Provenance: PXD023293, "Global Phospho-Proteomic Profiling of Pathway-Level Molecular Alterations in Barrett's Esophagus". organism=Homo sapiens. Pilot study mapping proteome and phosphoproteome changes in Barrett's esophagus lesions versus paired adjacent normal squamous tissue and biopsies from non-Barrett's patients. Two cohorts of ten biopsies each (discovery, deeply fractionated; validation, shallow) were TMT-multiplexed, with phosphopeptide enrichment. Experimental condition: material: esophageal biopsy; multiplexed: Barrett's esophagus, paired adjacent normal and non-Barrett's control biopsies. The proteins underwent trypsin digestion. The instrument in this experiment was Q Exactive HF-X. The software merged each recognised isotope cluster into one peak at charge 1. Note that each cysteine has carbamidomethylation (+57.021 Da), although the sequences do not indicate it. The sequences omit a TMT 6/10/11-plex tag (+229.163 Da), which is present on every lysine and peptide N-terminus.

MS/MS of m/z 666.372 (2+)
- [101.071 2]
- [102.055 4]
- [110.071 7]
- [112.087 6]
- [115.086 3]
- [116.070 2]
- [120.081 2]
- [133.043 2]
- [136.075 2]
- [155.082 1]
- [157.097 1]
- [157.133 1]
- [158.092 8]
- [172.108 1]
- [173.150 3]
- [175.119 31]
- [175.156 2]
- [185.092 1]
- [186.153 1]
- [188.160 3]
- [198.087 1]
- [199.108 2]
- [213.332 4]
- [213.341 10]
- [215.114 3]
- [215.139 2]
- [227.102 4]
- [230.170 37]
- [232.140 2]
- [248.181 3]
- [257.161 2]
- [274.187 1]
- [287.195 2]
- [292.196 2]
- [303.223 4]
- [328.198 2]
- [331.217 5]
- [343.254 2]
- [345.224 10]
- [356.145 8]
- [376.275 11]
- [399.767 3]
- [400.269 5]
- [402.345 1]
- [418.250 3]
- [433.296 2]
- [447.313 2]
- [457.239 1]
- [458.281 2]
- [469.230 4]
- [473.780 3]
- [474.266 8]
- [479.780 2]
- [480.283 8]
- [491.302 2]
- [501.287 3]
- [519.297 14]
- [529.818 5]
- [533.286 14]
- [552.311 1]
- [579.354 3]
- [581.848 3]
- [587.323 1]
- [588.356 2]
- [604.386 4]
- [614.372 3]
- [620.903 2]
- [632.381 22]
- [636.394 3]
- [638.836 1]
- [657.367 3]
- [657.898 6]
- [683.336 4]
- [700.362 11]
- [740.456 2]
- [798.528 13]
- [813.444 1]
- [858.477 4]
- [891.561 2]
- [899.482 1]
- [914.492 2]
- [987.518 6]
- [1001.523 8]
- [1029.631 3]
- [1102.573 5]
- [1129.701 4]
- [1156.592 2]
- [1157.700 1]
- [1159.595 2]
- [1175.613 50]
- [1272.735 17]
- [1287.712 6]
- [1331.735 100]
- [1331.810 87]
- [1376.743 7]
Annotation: 175.119 y1 | 232.140 y2 | 345.224 y3 | 474.266 y4 | 700.362 y6 | 813.444 y7 | 914.492 y8 | 1001.523 y9 | 331.217 b1 | 418.250 b2 | 519.297 b3 | 632.381 b4 | 858.477 b6 | 987.518 b7 | 158.092 y1-NH3 | 215.114 y2-NH3 | 328.198 y3-NH3 | 457.239 y4-NH3 | 683.336 y6-NH3 | 501.287 b3-H2O | 614.372 b4-H2O | 303.223 a1 | 491.302 a3 | 604.386 a4 | 657.367 parent-H2O++ | 1331.735 parent | 356.145 int(PEE) | 469.230 int(IPEE) | 102.055 immonium E | 112.087 immonium R-NH3 | 230.170 tag ion
Potential peptides:
  TSTIPEELGR | 0.99
PTMs: only the fixed ones | Cleavages seen: 8 of 9 | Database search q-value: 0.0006 | Protein: Probable phospholipid-transporting ATPase IIB (ATP9B, O43861) | Organism: Homo sapiens | Measured neutral mass: 1330.729 Da | Residues whose order the peaks leave open: P5-E6